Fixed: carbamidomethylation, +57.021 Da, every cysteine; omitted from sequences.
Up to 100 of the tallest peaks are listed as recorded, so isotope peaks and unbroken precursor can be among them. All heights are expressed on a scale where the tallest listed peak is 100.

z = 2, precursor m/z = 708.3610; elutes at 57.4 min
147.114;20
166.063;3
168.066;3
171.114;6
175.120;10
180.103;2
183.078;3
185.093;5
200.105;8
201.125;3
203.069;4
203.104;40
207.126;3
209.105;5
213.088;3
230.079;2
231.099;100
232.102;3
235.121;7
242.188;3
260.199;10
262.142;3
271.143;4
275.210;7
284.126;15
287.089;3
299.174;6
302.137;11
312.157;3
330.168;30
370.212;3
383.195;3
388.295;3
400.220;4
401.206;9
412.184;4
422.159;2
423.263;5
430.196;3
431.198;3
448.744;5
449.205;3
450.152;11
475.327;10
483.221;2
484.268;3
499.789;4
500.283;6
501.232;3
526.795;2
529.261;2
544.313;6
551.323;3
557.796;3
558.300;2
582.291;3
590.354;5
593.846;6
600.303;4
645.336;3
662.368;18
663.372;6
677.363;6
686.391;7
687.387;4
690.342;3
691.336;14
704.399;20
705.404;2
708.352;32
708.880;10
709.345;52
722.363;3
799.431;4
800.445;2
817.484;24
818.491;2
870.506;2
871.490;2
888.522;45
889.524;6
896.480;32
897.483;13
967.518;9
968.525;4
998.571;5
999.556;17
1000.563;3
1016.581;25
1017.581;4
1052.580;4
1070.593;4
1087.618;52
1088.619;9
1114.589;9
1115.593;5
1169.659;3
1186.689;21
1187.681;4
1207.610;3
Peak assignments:
y1: 175.120
y5: 662.368
y6: 799.431
y6++: 400.220
y7: 896.480
y7++: 448.744
y8: 967.518
y8++: 484.268
y9: 1114.589
y9++: 557.796
b2: 203.069
b3: 302.137
b4: 449.205
y5-NH3: 645.336
b3-H2O: 284.126
b4-H2O: 431.198
y9++ isotope: 558.300
y5 isotope: 663.372
y7 isotope: 897.483
y8 isotope: 968.525
y9 isotope: 1115.593
Putative IDs:
  DSVFAPHPKFDR (confidence 99%)
Calculated mass: 1414.6993 Da | Mass error: +5.7 ppm | Share of listed intensity explained: 18% | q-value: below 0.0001 | Measured neutral mass: 1414.707 Da | Residues the ladder does not order: D1-S2, P8-D11
Looks chimeric with: TEVAQAINDSLKK/2 at m/z 708.89, with y1 147.114, b2 231.099, y2 275.210, b3 330.168, y3 388.295, b4 401.206, y4 475.327, y5 590.354, b6 600.303, y6 704.399, y7 817.484, y8 888.522, y9 1016.581, y10 1087.618, y11 1186.689

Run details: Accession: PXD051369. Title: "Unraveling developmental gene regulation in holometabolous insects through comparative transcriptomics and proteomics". Species sampled: Bombyx mori. Recorded for this sample: material: whole animal; time: egg, freshly laid (white); stage: egg. Proteolysis was carried out with trypsin. Mass spectrometer: Orbitrap Exploris 480. Fragmentation method: HCD.